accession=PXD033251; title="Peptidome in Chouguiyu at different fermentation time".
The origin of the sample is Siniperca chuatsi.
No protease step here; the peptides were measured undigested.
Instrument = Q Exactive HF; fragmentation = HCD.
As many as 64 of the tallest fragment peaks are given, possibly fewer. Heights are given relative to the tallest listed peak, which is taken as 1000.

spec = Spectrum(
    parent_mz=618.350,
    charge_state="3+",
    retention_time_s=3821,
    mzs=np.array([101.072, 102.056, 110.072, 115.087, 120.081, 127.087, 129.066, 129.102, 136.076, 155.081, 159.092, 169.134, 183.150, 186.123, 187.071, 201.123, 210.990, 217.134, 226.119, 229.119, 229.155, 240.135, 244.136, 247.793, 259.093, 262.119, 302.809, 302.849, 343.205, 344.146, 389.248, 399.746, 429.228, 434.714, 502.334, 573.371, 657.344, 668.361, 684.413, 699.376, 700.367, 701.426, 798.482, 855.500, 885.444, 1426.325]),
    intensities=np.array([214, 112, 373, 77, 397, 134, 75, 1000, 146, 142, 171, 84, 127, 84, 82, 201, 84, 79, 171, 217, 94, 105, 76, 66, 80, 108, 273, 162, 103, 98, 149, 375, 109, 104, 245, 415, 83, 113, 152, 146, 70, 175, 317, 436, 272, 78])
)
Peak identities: 101.07: imm(Q), 102.06: imm(E), 159.09: imm(W), 186.12: y(3)-H2O++, 389.25: y(3), 399.75: y(7)++, 434.71: b(8)-NH3++, 502.33: y(4), 573.37: y(5), 684.41: y(6)-NH3, 699.38: b(6), 701.43: y(6), 798.48: y(7), 855.50: y(8), 885.44: b(8)
Call: WGKIDVGEIGPQALTRL
Certainty: very strong, 99%
Modifications: none | Elemental formula: C84H137N23O24 | Theoretical neutral mass: 1852.0207 Da | Matched intensity: 40% | Measured neutral mass: 1852.028 Da | Order taken from the database: W1-V6, G7-E8, T15-L17